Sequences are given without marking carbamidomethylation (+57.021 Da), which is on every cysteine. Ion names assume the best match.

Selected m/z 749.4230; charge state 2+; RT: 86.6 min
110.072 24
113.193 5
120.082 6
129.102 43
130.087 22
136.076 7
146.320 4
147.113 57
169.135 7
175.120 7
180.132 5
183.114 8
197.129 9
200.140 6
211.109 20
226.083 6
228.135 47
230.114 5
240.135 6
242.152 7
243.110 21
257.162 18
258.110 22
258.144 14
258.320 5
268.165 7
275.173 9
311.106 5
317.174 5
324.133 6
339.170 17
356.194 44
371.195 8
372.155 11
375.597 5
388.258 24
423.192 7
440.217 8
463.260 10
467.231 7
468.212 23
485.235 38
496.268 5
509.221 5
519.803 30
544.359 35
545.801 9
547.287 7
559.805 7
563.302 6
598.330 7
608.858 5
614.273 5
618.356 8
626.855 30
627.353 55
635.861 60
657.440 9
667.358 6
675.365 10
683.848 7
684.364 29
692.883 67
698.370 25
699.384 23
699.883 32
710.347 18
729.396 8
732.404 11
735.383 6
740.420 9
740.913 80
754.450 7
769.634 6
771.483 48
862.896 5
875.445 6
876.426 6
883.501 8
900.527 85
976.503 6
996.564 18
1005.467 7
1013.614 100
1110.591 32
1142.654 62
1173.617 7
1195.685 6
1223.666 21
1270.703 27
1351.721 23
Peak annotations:
y1 +K: 147.113
y2 +Q: 275.173
y3 +I: 388.258
y4 +R: 544.359
y5 +L: 657.440
y6 +N: 771.483
y7 +E: 900.527
y8 +L: 1013.614
y9 +E: 1142.654
y10 +Q: 1270.703
y10++: 635.861
y11++ +N: 692.883
b2 +LN: 228.135
b3 +Q: 356.194
b4 +E: 485.235
b5 +L: 598.330
b9: 1110.591
b10 +I: 1223.666
b11 +Q: 1351.721
y1-H2O: 129.102
y1-NH3: 130.087
y2-H2O: 257.162
y2-NH3: 258.144
y6-NH3: 754.450
y7-NH3: 883.501
y10-H2O++: 626.855
y10-NH3++: 627.353
y11-NH3++: 684.364
b2-NH3: 211.109
b3-NH3: 339.170
b4-H2O: 467.231
b4-NH3: 468.212
b6-NH3: 710.347
b9-NH3++: 547.287
b11-H2O++: 667.358
a2: 200.140
a10: 1195.685
prec-H2O++: 740.420
prec-NH3++: 740.913
int QE-CO: 230.114
int IQ: 242.152
int NQ: 243.110
int QE: 258.110
int QEL: 371.195
int NQE: 372.155
Suggested sequence: LNQELENLRIQK
Certainty: confident
Modified residues: none; Molecular formula: C64H112N20O21; Theoretical neutral mass: 1496.8311 Da; Error: +0.2 ppm; Bonds covered: 11 of 11; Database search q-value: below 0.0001; Protein: Bone marrow stromal antigen 2 (Bst2, Q8R2Q8); Taxon: Mus musculus; Neutral mass: 1496.831 Da; Order not shown by the fragments: none

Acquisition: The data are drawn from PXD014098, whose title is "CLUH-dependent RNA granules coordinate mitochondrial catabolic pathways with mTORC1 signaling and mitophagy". The sample was prepared from Mus musculus. Experimental condition: material: primary hepatocytes; genotype: liver-specific Cluh knockout. Protein cleavage by trypsin. These are HCD spectra acquired on Q Exactive.